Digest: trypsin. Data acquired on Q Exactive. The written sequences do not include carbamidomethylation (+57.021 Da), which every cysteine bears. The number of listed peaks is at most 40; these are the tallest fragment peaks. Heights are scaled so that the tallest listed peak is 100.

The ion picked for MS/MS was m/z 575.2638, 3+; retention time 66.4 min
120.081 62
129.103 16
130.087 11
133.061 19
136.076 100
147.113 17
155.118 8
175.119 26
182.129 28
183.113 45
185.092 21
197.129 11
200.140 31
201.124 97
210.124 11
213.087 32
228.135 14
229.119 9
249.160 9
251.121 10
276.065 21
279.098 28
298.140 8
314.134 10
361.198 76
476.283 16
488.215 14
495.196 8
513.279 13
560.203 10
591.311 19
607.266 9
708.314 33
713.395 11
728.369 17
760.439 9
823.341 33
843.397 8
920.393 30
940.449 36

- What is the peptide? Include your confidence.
  QVYDMFPDHDLTSR - 0.99

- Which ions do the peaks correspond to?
  - y1, 175.119
- y4, 476.283
- y5, 591.311
- y6, 728.369
- y7, 843.397
- y8, 940.449
- b2, 228.135
- b2-H2O, 210.124
- b4-H2O, 488.215
- a2, 200.140
- Imm-F, 120.081
- Imm-Y, 136.076

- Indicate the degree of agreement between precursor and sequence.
  The calculated m/z equals 575.2630; accordingly, the error equals +1.4 ppm.

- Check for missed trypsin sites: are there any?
  None were missed.

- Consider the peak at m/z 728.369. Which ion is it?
  m/z 728.369, ion y6, the last 6 residues (HDLTSR), charge 1+.

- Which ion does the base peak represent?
  m/z 136.076 is Imm-Y: the immonium ion of tyrosine.